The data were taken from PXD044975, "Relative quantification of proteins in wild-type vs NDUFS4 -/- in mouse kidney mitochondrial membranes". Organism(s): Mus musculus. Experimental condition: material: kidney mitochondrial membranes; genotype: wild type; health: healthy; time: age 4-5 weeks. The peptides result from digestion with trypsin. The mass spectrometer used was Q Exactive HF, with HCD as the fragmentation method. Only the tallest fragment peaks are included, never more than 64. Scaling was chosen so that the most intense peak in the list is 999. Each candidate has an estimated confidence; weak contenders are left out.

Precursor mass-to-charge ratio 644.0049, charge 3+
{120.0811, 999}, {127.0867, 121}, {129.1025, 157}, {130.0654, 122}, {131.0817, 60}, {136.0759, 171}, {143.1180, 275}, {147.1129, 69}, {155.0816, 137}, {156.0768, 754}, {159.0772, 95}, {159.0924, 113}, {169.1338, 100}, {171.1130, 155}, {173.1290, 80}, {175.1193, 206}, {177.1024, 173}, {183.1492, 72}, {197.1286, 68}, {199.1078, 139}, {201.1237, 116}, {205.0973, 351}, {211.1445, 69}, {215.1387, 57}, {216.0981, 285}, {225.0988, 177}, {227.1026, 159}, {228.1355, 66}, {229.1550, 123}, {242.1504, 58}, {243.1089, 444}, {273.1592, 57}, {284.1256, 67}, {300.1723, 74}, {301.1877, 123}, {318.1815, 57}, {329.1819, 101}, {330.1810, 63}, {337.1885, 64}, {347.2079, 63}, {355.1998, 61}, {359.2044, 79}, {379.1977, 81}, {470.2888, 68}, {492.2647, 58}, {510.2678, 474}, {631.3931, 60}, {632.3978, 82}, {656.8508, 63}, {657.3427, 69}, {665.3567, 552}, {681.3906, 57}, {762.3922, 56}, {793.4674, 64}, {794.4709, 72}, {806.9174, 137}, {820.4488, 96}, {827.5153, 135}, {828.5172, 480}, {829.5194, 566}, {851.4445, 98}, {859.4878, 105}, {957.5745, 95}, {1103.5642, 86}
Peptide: FGLGPEPPRQPPFPGLSH
P(correct): 0.90
Modified residues: none | Theoretical neutral mass: 1928.9897 Da | Precursor error: +1.6 ppm | Explained intensity: 56% | Backbone bonds with an ion: 8 of 17 | Protein match: Acyl-coenzyme A diphosphatase NUDT19 (Nudt19, P11930) | Species: Mus musculus
Peaks accounted for: 156.0768 -> y1+ | 243.1089 -> y2+ | 510.2678 -> y5+ | 657.3427 -> y6+ | 851.4445 -> y8+ | 665.3567 -> y12++ | 806.9174 -> y15++ | 205.0973 -> b2+ | 318.1815 -> b3+ | 225.0988 -> y2-H2O+ | 656.8508 -> y12-NH3++ | 300.1723 -> b3-H2O+ | 177.1024 -> a2+ | 127.0867 -> GP-CO internal | 143.1180 -> GL-CO internal | 155.0816 -> GP internal | 171.1130 -> GL internal | 173.1290 -> LS-CO internal | 199.1078 -> PE-CO internal | 201.1237 -> LS internal | 227.1026 -> PE internal | 228.1355 -> GLG internal | 284.1256 -> GPE internal | 355.1998 -> PGLS internal | 120.0811 -> immonium F